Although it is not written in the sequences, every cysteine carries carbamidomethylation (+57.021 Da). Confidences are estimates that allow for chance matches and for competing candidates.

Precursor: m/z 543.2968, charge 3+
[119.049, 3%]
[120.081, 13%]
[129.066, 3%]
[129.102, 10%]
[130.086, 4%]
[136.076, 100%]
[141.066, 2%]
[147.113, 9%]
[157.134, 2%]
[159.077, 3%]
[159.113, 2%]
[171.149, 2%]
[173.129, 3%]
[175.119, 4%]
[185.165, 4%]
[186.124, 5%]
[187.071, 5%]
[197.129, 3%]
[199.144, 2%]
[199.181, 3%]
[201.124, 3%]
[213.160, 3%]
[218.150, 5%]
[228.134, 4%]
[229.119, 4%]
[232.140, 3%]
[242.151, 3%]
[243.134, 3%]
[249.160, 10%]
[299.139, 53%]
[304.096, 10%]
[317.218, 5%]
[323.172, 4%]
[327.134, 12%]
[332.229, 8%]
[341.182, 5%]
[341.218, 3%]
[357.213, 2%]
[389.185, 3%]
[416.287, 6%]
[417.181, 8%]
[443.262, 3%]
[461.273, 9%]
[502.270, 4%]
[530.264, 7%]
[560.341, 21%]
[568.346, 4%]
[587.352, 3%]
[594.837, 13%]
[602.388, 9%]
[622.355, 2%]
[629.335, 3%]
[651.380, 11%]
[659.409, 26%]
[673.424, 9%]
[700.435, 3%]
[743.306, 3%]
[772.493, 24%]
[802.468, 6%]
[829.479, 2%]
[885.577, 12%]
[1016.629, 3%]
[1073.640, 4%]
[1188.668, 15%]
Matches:
#1 YYLN[Deamidated]GMLLVVEGKK	0.99
Modified residues: deamidation on N4
Elemental formula: C76H122N16O21S
Backbone bonds with an ion: 10 of 13
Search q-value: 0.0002
Protein match: Beta sliding clamp (dnaN, Q0KFR7)
Protein positions: 154-167
Taxon: Cupriavidus necator
Observed mass: 1626.869 Da
Order not shown by the fragments: G5-M6, G12-K13
Interpreted peaks: 147.113 -> y1+, 332.229 -> y3+, 461.273 -> y4+, 560.341 -> y5+, 659.409 -> y6+, 772.493 -> y7+, 885.577 -> y8+, 1073.640 -> y10+, 1188.668 -> y11+, 594.837 -> y11++, 651.380 -> y12++, 327.134 -> b2+, 743.306 -> b6+, 129.102 -> y1-H2O+, 130.086 -> y1-NH3+, 443.262 -> y4-H2O+, 299.139 -> a2+, 159.077 -> int(EG-CO), 171.149 -> int(VV-CO), 185.165 -> int(LV-CO), 186.124 -> int(GK), 187.071 -> int(EG), 199.144 -> int(VV), 201.124 -> int(LN[Deamidated]-CO), 213.160 -> int(LV), 229.119 -> int(LN[Deamidated]), 304.096 -> int(N[Deamidated]GM), 417.181 -> int(LN[Deamidated]GM), 136.076 -> immonium Y

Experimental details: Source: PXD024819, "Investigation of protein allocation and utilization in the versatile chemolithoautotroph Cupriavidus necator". The sample derives from Cupriavidus necator H16. Protease used: trypsin. Spectra were recorded on Q Exactive HF using HCD fragmentation.